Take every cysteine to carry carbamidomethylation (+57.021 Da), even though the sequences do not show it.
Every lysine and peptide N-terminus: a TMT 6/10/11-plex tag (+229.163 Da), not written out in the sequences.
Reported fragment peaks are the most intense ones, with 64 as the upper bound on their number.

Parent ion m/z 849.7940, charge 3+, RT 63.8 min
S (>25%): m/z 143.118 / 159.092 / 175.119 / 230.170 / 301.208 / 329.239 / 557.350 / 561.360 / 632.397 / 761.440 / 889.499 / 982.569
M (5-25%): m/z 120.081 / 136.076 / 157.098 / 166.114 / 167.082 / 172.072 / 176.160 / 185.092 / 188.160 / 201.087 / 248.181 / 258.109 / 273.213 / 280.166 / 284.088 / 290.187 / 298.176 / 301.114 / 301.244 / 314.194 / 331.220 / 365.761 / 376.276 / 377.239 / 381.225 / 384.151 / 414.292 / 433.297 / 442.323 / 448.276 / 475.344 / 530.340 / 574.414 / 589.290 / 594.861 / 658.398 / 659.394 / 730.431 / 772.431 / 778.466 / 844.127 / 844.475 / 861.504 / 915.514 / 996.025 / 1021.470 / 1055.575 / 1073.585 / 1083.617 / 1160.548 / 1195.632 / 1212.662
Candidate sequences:
1. VIDTWANTNDELTDRVVK [0.90]
Modified residues: only the fixed ones
Calculated monoisotopic mass: 2546.3746 Da
Cleavages seen: 12 of 17
Observed mass: 2546.360 Da
Fragment annotation: intact tag 230.170 | b1 329.239 | b3 557.350 | imm(W) 159.092 | y1 376.276 | y4²⁺ 365.761 | a1 301.244 | y8²⁺ 594.861 | b4 658.398 | y2 475.344 | b6 915.514 | y15²⁺ 996.025 | b2 442.323 | b5 844.475 | parent-NH3³⁺ 844.127 | y3 574.414 | y7²⁺ 530.340

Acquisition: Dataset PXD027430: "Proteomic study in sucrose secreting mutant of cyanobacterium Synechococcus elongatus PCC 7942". Origin (species): Synechococcus elongatus PCC 7942 = FACHB-805. Proteomic analysis of a Synechococcus elongatus PCC 7942 strain engineered for inducible sucrose secretion, to see how sucrose export changes the proteome. Samples were TMT-labelled and pooled, so the single run holds several conditions mixed together. Sample details: strain: PCC 7942. The digesting enzyme was trypsin. Instrument | Q Exactive HF.